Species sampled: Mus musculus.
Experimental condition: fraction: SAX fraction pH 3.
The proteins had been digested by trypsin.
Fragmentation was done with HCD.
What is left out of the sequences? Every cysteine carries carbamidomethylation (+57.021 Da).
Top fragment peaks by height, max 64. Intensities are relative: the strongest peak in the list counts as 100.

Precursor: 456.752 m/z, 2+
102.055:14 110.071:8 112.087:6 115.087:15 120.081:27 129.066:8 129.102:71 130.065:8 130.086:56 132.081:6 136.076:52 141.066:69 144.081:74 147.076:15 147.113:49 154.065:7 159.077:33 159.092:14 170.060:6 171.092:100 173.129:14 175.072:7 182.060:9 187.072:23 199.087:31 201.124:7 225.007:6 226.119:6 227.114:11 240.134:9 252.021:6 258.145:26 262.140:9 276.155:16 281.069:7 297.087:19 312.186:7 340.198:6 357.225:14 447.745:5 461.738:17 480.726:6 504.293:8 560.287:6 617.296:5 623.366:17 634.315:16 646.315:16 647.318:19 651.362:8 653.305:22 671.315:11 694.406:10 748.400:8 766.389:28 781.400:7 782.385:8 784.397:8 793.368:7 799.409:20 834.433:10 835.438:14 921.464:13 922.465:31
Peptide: LSRFFDK 0.98
Elemental formula: C43H65N11O11
Bond coverage: 6 of 6
Protein's organism: Mus musculus
Ions assigned: 112.087 immonium R-NH3; 120.081 immonium F; 129.102 y1-H2O; 130.086 y1-NH3; 147.113 y1; 173.129 a2; 201.124 b2; 262.140 y2; 340.198 b3-NH3; 357.225 b3; 447.745 precursor-H2O++; 504.293 b4; 623.366 a5; 651.362 b5; 766.389 b6; 781.400 y6-H2O; 782.385 y6-NH3; 799.409 y6